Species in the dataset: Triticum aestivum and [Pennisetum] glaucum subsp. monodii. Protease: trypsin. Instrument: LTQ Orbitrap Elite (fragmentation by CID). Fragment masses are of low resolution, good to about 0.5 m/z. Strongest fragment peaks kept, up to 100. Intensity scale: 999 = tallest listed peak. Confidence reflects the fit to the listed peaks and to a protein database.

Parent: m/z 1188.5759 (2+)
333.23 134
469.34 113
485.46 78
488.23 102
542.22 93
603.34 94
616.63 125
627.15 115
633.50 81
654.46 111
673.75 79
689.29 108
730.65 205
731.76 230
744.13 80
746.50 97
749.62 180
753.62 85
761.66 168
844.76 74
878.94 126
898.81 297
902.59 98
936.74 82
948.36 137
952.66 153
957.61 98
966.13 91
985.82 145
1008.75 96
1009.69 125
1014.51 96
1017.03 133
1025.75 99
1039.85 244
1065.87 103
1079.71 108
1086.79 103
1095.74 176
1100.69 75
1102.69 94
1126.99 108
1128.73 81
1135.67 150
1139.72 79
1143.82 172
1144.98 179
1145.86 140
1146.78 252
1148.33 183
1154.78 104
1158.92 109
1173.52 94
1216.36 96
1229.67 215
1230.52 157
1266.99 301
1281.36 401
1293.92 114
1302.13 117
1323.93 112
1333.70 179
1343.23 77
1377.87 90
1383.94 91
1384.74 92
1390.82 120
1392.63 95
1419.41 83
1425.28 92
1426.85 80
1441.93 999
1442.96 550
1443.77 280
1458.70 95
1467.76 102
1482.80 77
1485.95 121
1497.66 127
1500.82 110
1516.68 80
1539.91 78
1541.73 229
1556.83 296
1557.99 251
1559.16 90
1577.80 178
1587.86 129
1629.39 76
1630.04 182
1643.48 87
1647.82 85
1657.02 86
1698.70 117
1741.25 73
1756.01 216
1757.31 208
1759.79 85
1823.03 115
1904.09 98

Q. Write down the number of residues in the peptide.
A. The peptide is 23 residues long.

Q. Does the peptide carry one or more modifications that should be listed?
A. No, there is none to report.

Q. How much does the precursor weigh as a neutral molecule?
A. With 1.00728 as the proton mass, (m/z − 1.00728) × 2 = 2375.137 Da.

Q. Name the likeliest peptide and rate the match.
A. DAWTFGAADPNSGTAALLELAER
Probability correct: 99%

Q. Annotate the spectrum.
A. 488.23 = y4, 603.34 = b5-H2O, 730.65 = y6, 749.62 = b7, 985.82 = y9, 1014.51 = b10-H2O, 1086.79 = y10, 1095.74 = y21^2, 1128.73 = b11-H2O, 1143.82 = y11, 1146.78 = b11, 1441.93 = y14, 1442.96 = y14 M+1, 1516.68 = b16-NH3, 1539.91 = y15-NH3, 1556.83 = y15, 1557.99 = y15 M+1, 1756.01 = y18, 1759.79 = b18